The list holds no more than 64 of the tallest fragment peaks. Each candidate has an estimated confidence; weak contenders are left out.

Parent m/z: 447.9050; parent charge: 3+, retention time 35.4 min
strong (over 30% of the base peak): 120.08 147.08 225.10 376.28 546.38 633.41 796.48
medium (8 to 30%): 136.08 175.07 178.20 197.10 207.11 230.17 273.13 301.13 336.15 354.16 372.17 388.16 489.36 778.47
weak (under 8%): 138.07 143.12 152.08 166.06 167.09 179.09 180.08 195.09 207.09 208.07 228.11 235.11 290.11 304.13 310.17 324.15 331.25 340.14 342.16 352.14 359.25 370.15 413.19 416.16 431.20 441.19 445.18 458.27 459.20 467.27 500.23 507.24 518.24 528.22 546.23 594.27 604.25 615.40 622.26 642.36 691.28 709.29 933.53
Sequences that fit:
  SSFSHYSGLK(+229.16) (prob. 0.99)
Elemental formula: C58[13C]4H93N14[15N]O18; Calculated monoisotopic mass: 1340.6928 Da; Error: +0.3 ppm; Cleavages seen: 7 of 9; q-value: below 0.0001; Source protein: SERPINE1 mRNA-binding protein 1 (Serbp1, Q9CY58); Species: Mus musculus
Labelled peaks:
| m/z | ion |
|---|---|
| 120.08 | imm(F) |
| 136.08 | imm(Y) |
| 147.08 | a2 |
| 175.07 | b2 |
| 197.10 | internal SH-28 |
| 207.09 | internal SH-18 |
| 207.11 | internal SF-28 |
| 225.10 | internal SH |
| 230.17 | cleaved tag |
| 235.11 | internal SF |
| 273.13 | internal HY-28 |
| 301.13 | internal HY |
| 304.13 | b3-18 |
| 354.16 | internal FSH-18 |
| 359.25 | y1-17 |
| 370.15 | internal SHY-18 |
| 372.17 | internal FSH |
| 376.28 | y1 |
| 388.16 | internal SHY |
| 445.18 | internal HYSG |
| 458.27 | y6-18(2+) |
| 459.20 | internal SFSH |
| 467.27 | y6(2+) |
| 489.36 | y2 |
| 518.24 | a5 |
| 528.22 | b5-18 |
| 546.23 | b5 |
| 546.38 | y3 |
| 615.40 | y4-18 |
| 633.41 | y4 |
| 691.28 | b6-18 |
| 709.29 | b6 |
| 778.47 | y5-18 |
| 796.48 | y5 |
| 933.53 | y6 |

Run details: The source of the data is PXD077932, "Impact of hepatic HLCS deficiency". Material from Mus musculus was analysed. Digestion protease: trypsin. Spectra were recorded on Orbitrap Fusion Lumos using HCD fragmentation.